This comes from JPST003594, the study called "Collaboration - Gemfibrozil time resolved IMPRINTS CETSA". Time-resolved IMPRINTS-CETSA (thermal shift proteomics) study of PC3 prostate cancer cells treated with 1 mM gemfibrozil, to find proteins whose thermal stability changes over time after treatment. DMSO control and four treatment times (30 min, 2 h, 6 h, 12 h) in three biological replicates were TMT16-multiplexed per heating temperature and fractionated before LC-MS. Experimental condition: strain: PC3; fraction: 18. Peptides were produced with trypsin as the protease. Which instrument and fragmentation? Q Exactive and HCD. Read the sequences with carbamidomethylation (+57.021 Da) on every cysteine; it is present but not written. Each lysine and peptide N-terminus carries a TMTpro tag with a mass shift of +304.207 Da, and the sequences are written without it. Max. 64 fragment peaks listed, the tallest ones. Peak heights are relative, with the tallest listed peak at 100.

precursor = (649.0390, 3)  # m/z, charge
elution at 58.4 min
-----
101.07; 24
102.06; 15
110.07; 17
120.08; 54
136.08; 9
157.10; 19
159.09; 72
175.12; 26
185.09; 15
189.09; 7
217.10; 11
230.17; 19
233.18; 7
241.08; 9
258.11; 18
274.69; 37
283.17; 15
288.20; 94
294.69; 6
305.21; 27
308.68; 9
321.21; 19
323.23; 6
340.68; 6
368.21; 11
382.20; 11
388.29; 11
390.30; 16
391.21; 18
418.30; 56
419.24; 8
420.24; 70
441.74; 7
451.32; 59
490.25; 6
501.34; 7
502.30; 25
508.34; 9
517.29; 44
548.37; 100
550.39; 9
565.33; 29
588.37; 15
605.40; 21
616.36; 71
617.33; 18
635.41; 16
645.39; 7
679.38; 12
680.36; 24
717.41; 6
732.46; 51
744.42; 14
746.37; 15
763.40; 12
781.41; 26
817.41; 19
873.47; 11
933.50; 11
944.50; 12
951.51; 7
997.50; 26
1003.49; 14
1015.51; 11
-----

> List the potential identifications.
IM[+15.9949]N[+0.9840]TFSVVPSPK
Match probability: 99%

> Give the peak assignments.
- 120.08: imm. F
- 274.69: y2^2
- 305.21: whole tag
- 390.30: a1
- 418.30: b1
- 451.32: y1
- 501.34: b2-CH4SO
- 548.37: y2
- 565.33: b2
- 616.36: b3-CH4SO
- 635.41: y3
- 680.36: b3
- 717.41: b4-CH4SO
- 732.46: y4
- 763.40: b4-H2O
- 781.41: b4
- 951.51: b6-CH4SO
- 997.50: b6-H2O
- 1015.51: b6

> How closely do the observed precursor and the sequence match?
Theory gives m/z 649.0369; the error is then +3.3 ppm.

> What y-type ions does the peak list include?
y1, y2, y3 and y4.